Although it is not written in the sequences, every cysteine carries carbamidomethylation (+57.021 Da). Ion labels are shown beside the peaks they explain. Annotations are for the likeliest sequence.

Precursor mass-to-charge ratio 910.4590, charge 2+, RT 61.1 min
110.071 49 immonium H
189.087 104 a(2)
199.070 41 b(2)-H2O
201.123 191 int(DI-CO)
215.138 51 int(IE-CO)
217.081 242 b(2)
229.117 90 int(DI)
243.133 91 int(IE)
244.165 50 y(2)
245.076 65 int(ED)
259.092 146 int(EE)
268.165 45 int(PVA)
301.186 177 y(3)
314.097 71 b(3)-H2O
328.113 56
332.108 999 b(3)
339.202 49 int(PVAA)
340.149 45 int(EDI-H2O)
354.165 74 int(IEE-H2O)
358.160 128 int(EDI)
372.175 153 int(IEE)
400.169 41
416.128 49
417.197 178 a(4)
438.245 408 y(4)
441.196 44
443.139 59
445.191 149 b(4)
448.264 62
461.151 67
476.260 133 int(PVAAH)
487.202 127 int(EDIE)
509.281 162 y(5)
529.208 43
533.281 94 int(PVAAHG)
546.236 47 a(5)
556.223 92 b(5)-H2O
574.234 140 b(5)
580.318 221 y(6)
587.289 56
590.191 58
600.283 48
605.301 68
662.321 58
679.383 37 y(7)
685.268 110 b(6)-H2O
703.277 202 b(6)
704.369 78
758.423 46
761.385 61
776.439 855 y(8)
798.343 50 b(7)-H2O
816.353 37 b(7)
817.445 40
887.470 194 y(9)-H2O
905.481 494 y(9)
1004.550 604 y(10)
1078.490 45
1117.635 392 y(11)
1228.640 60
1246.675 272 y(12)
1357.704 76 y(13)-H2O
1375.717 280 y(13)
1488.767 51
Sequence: SEDIEELVEPVAAHGPK
Conf.: very strong, 99%
Modified residues: none; Formula: C79H126N20O29; Calculated mass: 1818.9000 Da; Precursor error: +1.9 ppm; Bonds covered: 14 of 16

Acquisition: The sample under study is from Homo sapiens. Conditions of this sample: clinical group: histologically normal; time: adult; material: B cells; extract: basic reversed-phase peptide fractionation; method: basic reversed-phase fractionation, LTQ Orbitrap Elite; fraction: 21. Precursors were fragmented using HCD.